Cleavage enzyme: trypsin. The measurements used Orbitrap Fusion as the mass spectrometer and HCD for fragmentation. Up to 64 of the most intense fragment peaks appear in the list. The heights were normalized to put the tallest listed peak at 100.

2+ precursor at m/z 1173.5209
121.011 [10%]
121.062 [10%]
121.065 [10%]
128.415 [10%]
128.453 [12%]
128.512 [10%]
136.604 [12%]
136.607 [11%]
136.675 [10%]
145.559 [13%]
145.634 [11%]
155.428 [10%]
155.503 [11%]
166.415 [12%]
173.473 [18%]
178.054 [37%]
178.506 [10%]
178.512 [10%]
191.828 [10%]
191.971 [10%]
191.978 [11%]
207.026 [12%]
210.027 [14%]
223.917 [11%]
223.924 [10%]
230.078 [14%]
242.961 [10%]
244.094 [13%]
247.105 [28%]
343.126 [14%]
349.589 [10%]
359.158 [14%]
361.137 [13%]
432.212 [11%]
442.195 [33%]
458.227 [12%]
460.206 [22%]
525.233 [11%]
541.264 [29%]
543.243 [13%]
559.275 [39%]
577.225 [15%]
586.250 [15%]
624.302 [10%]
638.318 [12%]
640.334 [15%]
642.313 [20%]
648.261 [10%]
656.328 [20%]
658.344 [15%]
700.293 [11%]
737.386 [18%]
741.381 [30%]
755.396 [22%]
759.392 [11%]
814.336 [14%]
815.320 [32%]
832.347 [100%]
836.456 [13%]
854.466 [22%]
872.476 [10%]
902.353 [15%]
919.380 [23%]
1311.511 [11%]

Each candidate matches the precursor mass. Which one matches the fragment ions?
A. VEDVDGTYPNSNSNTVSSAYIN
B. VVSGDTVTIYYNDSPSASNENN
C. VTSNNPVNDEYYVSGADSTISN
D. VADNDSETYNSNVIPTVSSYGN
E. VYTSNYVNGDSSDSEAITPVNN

B

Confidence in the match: 99%
Assignments: y2+ at 247.105, y5+ at 577.225, y6+ at 648.261, y8+ at 832.347, y9+ at 919.380, y12+ at 1311.511, b5+ at 458.227, b6+ at 559.275, b7+ at 658.344, b8+ at 759.392, b9+ at 872.476, y2-NH3+ at 230.078, y8-H2O+ at 814.336, y8-NH3+ at 815.320, y9-NH3+ at 902.353, b6-H2O+ at 541.264, b7-H2O+ at 640.334, b8-H2O+ at 741.381, b9-H2O+ at 854.466, internal-NE at 244.094, internal-VSGD at 359.158, internal-SGDT at 361.137, internal-PSASNE at 586.250